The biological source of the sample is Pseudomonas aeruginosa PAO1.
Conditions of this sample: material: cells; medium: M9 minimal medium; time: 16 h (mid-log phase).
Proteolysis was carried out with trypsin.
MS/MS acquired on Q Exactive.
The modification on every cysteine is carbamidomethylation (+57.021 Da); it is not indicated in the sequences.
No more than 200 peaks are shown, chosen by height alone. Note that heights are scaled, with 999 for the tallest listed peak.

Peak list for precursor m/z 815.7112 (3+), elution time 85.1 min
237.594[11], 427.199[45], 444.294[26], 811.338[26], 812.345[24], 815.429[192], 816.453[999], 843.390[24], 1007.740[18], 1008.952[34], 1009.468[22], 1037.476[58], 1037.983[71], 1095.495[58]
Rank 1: TGVNGPYAYRPGTQTAPEYSCR (prob. 60%)
Observed mass: 2444.112 Da
Marked peaks:
- 1037.983: y18(2+) isotope
- 1037.476: y18(2+)
- 1008.952: y17(2+)
- 811.338: y6
- 843.390: y14(2+)
- 812.345: y6 isotope